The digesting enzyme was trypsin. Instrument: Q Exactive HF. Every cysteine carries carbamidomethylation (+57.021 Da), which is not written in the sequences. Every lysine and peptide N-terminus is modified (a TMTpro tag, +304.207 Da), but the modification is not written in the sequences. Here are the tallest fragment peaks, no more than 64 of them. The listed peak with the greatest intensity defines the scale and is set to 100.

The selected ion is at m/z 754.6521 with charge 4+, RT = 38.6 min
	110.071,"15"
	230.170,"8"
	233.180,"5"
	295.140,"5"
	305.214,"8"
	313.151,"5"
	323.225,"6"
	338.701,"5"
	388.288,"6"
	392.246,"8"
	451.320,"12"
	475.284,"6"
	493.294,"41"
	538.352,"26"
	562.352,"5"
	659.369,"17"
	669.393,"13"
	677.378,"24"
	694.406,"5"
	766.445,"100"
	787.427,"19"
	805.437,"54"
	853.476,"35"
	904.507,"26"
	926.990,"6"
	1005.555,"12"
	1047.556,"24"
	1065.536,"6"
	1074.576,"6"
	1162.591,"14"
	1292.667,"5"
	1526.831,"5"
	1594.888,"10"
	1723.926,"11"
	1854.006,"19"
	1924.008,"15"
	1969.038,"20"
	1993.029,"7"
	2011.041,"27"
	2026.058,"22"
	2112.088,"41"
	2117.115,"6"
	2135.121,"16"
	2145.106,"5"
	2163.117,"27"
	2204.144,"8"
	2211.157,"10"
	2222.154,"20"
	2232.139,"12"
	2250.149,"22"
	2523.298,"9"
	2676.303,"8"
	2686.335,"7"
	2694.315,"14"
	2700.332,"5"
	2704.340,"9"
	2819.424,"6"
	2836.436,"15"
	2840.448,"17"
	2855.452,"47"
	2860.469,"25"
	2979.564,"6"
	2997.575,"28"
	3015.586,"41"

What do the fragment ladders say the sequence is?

In neutral form, the 4+ precursor at m/z 754.6521 has a mass of 3014.579 Da.

The y-ion series, read from the C-terminus, with a start of 19.018 (water plus a proton):
y1 451.320: +432.302 = K(+304.21)
y2 538.352: +87.032 = S
y3 669.393: +131.041 = M
y4 766.445: +97.052 = P
y5 853.476: +87.031 = S
y7 1047.556: +194.080 = a gap that fits G + H (order open)
y8 1162.591: +115.035 = D
y9 1594.888: +432.297 = K(+304.21)
y10 1723.926: +129.038 = E
y12 1924.008: +200.082 = a gap that fits A + E (order open)
y13 2011.041: +87.033 = S
y14 2112.088: +101.047 = T
y15 2211.157: +99.069 = V
y 2523.298: +312.141 = an unassigned stretch
Beyond the last y ion, up to the whole peptide (MH+): 492.29 = a gap that fits G + M, or S + T, after taking off the terminal +304.21 (order open)

b ladder as read from the N-terminus, with a proton (1.007) as the base:
b1 392.246: +391.239 = S with the terminal +304.21
b2 493.294: +101.048 = T
b4 677.378: +184.084 = a gap that fits P + S (order open)
b5 805.437: +128.059 = Q
b6 904.507: +99.070 = V
b7 1005.555: +101.048 = T
b 1292.667: +287.112 = a gap that fits T + W (order open)
b 1854.006: +561.339 = a gap that fits E + K(+304.21) (order open)
b 1969.038: +115.032 = D
b 2026.058: +57.020 = G
b 2163.117: +137.059 = H
b 2250.149: +87.032 = S

The steps fix ST<184.084>QVTS<200.082>EKDGHSPMSK, where a mass stands for residues that they leave open.

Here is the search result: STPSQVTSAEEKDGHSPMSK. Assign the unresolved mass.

Gap 184.084 -> PS (184.085)
Gap 200.082 -> AE (200.080)
Calculated mass 3014.580 Da; observed 3014.579 Da.

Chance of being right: 0.99
Fragment ions:
  451.320 y_1 +K
  538.352 y_2 +S
  669.393 y_3 +M
  766.445 y_4 +P
  853.476 y_5 +S
  1047.556 y_7 +GH
  1162.591 y_8 +D
  1594.888 y_9 +K
  1723.926 y_10 +E
  926.990 y_11(2+) +E
  1924.008 y_12 +A
  2011.041 y_13 +S
  2112.088 y_14 +T
  2211.157 y_15 +V
  2523.298 y_18 +PSQ
  392.246 b_1 +S
  493.294 b_2 +T
  677.378 b_4 +PS
  805.437 b_5 +Q
  904.507 b_6 +V
  1005.555 b_7 +T
  1292.667 b_10 +SAE
  1854.006 b_12 +EK
  1969.038 b_13 +D
  2026.058 b_14 +G
  2163.117 b_15 +H
  2250.149 b_16 +S
  1993.029 y_13-18
  475.284 b_2-18
  659.369 b_4-18
  787.427 b_5-18
  1074.576 b_8-18
  2145.106 b_15-18
  2232.139 b_16-18
  562.352 a_3
  2135.121 a_15
  2222.154 a_16
  3015.586 precursor
  295.140 PSQ-18 internal
  313.151 PSQ internal
  110.071 imm H
  305.214 whole tag